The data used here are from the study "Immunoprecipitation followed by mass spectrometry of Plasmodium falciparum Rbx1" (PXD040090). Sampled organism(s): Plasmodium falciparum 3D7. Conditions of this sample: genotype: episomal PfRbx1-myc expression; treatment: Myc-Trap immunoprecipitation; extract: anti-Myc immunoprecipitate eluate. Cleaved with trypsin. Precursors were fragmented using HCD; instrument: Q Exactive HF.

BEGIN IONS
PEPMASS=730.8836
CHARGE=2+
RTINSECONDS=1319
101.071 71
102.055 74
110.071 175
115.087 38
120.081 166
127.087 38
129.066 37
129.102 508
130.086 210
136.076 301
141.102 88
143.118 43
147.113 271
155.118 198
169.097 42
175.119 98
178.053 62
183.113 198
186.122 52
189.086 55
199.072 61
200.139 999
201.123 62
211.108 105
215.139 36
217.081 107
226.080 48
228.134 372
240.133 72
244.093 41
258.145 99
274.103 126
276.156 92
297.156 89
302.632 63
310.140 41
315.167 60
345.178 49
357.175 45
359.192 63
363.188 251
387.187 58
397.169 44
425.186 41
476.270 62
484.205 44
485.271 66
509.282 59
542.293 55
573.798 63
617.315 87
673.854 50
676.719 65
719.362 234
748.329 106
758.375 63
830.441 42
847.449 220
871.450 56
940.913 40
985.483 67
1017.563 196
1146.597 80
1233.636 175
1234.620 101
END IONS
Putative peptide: NLSEGIKNEISEK
How sure: 0.99
Mods: none; Elemental formula: C61H105N17O24; Bond coverage: 10 of 12; Protein match: 26S protease regulatory subunit 8, putative (PF3D7_1248900, Q8I4U5); Location: 12-24; Organism: Plasmodium falciparum; Stretches of unproven order: G5-I6, N8-E9
Interpreted peaks: imm. E at 102.055, y1-H2O at 129.102, y1-NH3 at 130.086, y1 at 147.113, int LS-H2O at 183.113, int SE-CO at 189.086, int SE-H2O at 199.072, a2 at 200.139, int LS at 201.123, b2-NH3 at 211.108, int SE at 217.081, int NE-H2O at 226.080, b2 at 228.134, int NE at 244.093, y2-H2O at 258.145, int SEG at 274.103, y2 at 276.156, b3-H2O at 297.156, b3 at 315.167, y3-H2O at 345.178, int NEI at 357.175, y3 at 363.188, int LSEG at 387.187, y4 at 476.270, b5-NH3 at 484.205, int IKNE at 485.271, y9^2 at 509.282, y10^2 at 573.798, y11^2 at 617.315, y12^2 at 673.854, y6 at 719.362, y7-NH3 at 830.441, y7 at 847.449, b9 at 985.483, y9 at 1017.563, y10 at 1146.597, y11 at 1233.636